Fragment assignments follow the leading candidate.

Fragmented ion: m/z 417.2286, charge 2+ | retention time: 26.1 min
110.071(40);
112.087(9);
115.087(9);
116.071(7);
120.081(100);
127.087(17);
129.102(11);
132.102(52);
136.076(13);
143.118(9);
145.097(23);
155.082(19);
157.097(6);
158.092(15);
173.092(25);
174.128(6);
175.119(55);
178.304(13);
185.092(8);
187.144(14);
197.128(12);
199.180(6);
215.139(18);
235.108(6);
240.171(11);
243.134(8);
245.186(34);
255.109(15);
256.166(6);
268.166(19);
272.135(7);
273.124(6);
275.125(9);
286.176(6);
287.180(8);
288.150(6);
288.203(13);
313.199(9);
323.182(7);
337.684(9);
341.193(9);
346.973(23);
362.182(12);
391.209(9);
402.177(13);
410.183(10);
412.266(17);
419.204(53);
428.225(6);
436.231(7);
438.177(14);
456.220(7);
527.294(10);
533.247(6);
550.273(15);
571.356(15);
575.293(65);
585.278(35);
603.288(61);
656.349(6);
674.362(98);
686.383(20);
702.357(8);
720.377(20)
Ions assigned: y1 (132.102), y5 (571.356), y6 (686.383), b3 (419.204), b5 (603.288), b6 (702.357), b3-NH3 (402.177), b5-H2O (585.278), a2 (235.108), a3 (391.209), a5 (575.293), a6 (674.362), internal RPS-H2O (323.182), internal RPS (341.193), internal DRPS (456.220), imm R-NH3 (112.087), imm F (120.081)
Candidate peptides:
#1 FDRPSVL	98%
PTMs: none
Elemental formula: C38H60N10O11
Precursor error: -2.0 ppm
Bond coverage: 5 of 6
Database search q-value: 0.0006
Source protein: Ubiquitin-activating enzyme E1 (O3P69_005129, A0AAW0UA17)
Organism: Scylla paramamosain
Cleavage: one end was not made by the enzyme
Stretches of unproven order: P4-S5

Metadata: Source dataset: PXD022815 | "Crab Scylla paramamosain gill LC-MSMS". Organism of origin: Scylla paramamosain. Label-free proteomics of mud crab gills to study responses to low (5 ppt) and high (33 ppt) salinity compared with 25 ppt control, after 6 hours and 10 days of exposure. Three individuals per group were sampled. The proteins underwent trypsin digestion. Spectra were recorded on Orbitrap Fusion Lumos using HCD fragmentation.